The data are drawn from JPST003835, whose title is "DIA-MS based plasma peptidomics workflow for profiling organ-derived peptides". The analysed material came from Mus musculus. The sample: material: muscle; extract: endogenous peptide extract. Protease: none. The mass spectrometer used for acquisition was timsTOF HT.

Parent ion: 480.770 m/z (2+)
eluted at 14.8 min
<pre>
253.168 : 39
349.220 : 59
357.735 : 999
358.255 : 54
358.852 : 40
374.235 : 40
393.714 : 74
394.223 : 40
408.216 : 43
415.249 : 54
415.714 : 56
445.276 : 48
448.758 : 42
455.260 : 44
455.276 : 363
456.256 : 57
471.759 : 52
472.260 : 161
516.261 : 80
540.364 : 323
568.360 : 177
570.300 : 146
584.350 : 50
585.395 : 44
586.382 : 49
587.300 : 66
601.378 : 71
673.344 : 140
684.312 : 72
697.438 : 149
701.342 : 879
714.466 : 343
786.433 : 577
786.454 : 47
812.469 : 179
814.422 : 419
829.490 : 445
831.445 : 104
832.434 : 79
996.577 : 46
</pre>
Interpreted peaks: {"357.735": "y6++", "701.342": "b6", "786.433": "a7", "829.490": "y7", "814.422": "b7", "455.276": "internal LRAN", "714.466": "y6", "812.469": "y7-NH3", "472.260": "precursor-NH3++", "697.438": "y6-NH3", "673.344": "a6", "516.261": "b4", "684.312": "b6-NH3", "601.378": "y5", "587.300": "b5", "349.220": "y6-NH3++", "456.256": "internal DLRA", "415.249": "y7++", "471.759": "precursor-H2O++", "584.350": "y5-NH3", "445.276": "y4", "374.235": "y3"}
Putative IDs:
- MDLRANLK (confidence 0.99)
Elemental formula: C40H73N13O12S
Explained intensity: 79%
Bond coverage: 7 of 7
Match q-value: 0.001